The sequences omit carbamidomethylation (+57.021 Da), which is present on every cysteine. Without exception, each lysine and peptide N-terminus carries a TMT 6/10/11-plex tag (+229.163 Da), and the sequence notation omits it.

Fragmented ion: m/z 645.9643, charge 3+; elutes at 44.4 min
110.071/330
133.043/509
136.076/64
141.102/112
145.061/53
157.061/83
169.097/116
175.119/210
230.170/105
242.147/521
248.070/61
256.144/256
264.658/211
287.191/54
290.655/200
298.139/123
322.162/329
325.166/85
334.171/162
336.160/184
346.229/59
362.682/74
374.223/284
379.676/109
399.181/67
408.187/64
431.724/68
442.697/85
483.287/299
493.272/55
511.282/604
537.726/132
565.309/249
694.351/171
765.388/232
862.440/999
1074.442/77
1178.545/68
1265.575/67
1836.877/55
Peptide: GSHCSGSGDPAEYNLR 0.99
Molecular formula: C76[13C]4H123N24[15N]O29S
Matched intensity: 77%
Precursor neutral mass: 1934.871 Da
Residues whose order the peaks leave open: S7-D9, Y13-L15
What each peak is: y1 = 175.119, y4 = 565.309, y5 = 694.351, y6 = 765.388, y7 = 862.440, y7^2 = 431.724, y11 = 1178.545, y12 = 1265.575, b1 = 287.191, b2 = 374.223, b3 = 511.282, b3^2 = 256.144, b4^2 = 336.160, b5^2 = 379.676, b6^2 = 408.187, b9 = 1074.442, b9^2 = 537.726, b3-H2O = 493.272, b6-H2O^2 = 399.181, b7-H2O^2 = 442.697, a2 = 346.229, a3 = 483.287, internal PA-CO = 141.102, internal SG = 145.061, internal PA = 169.097, internal CS = 248.070, internal PAE = 298.139, immonium H = 110.071, immonium C(cam) = 133.043, immonium Y = 136.076, intact tag = 230.170

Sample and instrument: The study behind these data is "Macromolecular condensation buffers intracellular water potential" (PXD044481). This sample is of Mus musculus origin. Primary mouse lung fibroblasts were adapted for two weeks to different temperatures and medium osmolarities to study proteome and phosphoproteome adaptation to changes in water potential. Ten samples (five conditions in duplicate) were TMT-labelled, pooled and fractionated. Experimental condition: material: primary lung fibroblasts; tmt channels: control, hypoosmotic, hyperosmotic, low temperature, high temperature (duplicates) mixed in one run. Peptides were generated by digestion with trypsin. Acquisition: HCD on Q Exactive.